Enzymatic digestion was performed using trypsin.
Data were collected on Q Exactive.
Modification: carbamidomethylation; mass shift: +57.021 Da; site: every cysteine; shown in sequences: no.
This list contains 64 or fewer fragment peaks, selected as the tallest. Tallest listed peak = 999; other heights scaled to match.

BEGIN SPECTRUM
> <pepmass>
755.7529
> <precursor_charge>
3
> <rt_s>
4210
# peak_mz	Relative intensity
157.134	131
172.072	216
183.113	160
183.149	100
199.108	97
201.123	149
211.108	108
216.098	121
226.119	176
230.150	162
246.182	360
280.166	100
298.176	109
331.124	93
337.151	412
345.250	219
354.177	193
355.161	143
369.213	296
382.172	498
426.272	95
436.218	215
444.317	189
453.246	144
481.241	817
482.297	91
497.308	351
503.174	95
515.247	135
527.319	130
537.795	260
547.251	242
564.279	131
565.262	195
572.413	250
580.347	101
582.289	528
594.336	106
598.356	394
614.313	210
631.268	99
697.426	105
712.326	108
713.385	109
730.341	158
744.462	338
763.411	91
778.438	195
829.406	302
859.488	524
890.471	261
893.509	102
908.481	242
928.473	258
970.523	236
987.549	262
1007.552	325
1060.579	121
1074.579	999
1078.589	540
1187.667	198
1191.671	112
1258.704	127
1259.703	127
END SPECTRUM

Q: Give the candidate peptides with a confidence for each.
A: (pyro)-QVGNVTKPTVAISQDGDKVVVK (0.99)

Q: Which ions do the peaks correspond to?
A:
| m/z | ion |
|---|---|
| 172.072 | int. GN |
| 183.113 | a2 |
| 199.108 | int. PT |
| 201.123 | int. VT |
| 211.108 | b2 |
| 216.098 | int. SQ |
| 230.150 | int. TK |
| 246.182 | y2 |
| 280.166 | int. PTV-H2O |
| 298.176 | int. PTV |
| 331.124 | int. SQD |
| 345.250 | y3 |
| 354.177 | a4 |
| 369.213 | int. PTVA |
| 382.172 | b4 |
| 426.272 | int. VTKP |
| 444.317 | y4 |
| 453.246 | a5 |
| 481.241 | b5 |
| 482.297 | int. PTVAI |
| 537.795 | y10²⁺ |
| 564.279 | b6-H2O |
| 565.262 | b6-NH3 |
| 572.413 | y5 |
| 582.289 | b6 |
| 594.336 | y11²⁺ |
| 744.462 | y7 |
| 778.438 | y15²⁺ |
| 859.488 | y8 |
| 890.471 | b9-H2O |
| 908.481 | b9 |
| 970.523 | y9-NH3 |
| 987.549 | y9 |
| 1007.552 | b10 |
| 1060.579 | b11-H2O |
| 1074.579 | y10 |
| 1078.589 | b11 |
| 1187.667 | y11 |
| 1191.671 | b12 |
| 1258.704 | y12 |
| 1259.703 | y12 isotope |

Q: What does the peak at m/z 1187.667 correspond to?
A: m/z 1187.667 = y11; the last 11 residues (ISQDGDKVVVK), charge 1+.

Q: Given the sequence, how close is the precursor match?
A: Theory gives m/z 755.7531; the error is then -0.3 ppm.

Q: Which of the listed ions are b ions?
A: b2, b4, b5, b6, b9, b10, b11 and b12.

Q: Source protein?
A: Cellular retinoic acid-binding protein 1 (fabp7a, A0A8P4KRT7), residues 32 to 53.